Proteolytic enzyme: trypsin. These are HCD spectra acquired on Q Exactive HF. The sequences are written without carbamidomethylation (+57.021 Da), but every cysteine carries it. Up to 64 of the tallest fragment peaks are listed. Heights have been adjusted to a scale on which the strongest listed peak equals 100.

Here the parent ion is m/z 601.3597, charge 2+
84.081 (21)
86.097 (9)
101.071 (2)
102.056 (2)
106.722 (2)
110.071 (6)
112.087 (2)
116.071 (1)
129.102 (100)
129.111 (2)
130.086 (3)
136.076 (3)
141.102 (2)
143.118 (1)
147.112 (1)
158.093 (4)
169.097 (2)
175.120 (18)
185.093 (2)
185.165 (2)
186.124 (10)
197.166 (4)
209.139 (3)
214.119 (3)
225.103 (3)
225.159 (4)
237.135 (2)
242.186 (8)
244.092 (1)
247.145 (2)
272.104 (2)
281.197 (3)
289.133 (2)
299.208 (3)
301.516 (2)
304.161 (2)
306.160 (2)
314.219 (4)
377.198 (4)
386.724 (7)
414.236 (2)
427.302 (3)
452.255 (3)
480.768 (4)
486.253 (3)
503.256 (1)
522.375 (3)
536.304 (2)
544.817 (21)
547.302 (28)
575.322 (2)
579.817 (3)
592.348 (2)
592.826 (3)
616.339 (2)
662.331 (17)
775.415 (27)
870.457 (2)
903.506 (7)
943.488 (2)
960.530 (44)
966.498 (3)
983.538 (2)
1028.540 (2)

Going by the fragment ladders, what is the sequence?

The neutral mass calculated from the precursor m/z 601.3597 and charge 2+ is 1200.705 Da.

y ladder, read from the C-terminal end, beginning with water plus a proton (19.018):
y1 175.120: +156.102 = R
y2 306.160: +131.040 = M
y3 377.198: +71.038 = A
y5 547.302: +170.104 = a mass that would fit A + V, or G + L/I
y6 662.331: +115.029 = D
y7 775.415: +113.084 = L/I
y8 903.506: +128.091 = K
y9 960.530: +57.024 = G
Remainder from the last y ion to MH+: 241.18 = a mass that would fit K + L/I

b series (read from the N-terminus; start 1.007, a proton):
b2 242.186: +241.179 = a mass that would fit K + L/I
b3 299.208: +57.022 = G
b4 427.302: +128.094 = K

What the steps support is (241.179 Da)GKLD(170.104 Da)AMR; they leave the rest open. L is written for L/I.

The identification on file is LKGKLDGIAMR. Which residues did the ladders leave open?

LK weighs 241.179, for the gap of 241.179.
GI weighs 170.106, for the gap of 170.104.
Whole peptide: calculated 1200.701 Da, measured 1200.705.

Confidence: very strong
What each peak is: 175.120 y1, 306.160 y2, 377.198 y3, 547.302 y5, 662.331 y6, 775.415 y7, 903.506 y8, 452.255 y8++, 960.530 y9, 480.768 y9++, 544.817 y10++, 242.186 b2, 299.208 b3, 427.302 b4, 158.093 y1-NH3, 289.133 y2-NH3, 536.304 y10-NH3++, 225.159 b2-NH3, 281.197 b3-H2O, 522.375 b5-H2O, 592.348 precursor-H2O++, 186.124 int(KG), 314.219 int(KGK), 414.236 int(GKLD), 84.081 imm(K-NH3), 86.097 imm(L/I), 112.087 imm(R-NH3)